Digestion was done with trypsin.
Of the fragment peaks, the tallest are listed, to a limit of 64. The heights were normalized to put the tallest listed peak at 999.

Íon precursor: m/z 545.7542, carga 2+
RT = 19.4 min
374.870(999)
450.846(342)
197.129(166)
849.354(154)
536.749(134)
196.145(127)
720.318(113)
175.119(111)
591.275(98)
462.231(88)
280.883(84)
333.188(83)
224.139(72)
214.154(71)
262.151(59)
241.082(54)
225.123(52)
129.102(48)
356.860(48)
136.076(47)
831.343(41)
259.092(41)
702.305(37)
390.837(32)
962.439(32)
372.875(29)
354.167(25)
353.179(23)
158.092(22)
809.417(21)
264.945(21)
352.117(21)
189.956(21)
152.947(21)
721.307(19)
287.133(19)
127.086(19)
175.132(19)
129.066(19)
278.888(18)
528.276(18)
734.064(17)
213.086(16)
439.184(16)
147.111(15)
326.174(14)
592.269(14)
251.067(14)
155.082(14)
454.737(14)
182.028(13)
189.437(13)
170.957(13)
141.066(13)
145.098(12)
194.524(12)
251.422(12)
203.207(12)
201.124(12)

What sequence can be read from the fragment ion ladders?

The precursor has m/z 545.7542 and charge 2+, which gives a neutral mass of 1089.494 Da.

y ladder (C-terminus first), start = water + proton (19.018):
y1 175.119: +156.101 = R
y2 262.151: +87.032 = S
y3 333.188: +71.037 = A
y4 462.231: +129.043 = E
y5 591.275: +129.044 = E
y6 720.318: +129.043 = E
y7 849.354: +129.036 = E
y8 962.439: +113.085 = L/I
What remains between the final y ion and the whole peptide (MH+)? 128.06 = Q

The match is QLEEEEASR (calculated mass 1089.494 Da). These steps cannot tell L from I.

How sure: 99%
Identified fragments: y1-NH3 (158.092), y1 (175.119), a2 (214.154), b2-H2O (224.139), b2-NH3 (225.123), y2 (262.151), y5-H2O++ (287.133), y3 (333.188), b3-H2O (353.179), b3-NH3 (354.167), y4 (462.231), parent-H2O++ (536.749), y5 (591.275), y6-H2O (702.305), y6 (720.318), y7-H2O (831.343), y7 (849.354), y8 (962.439)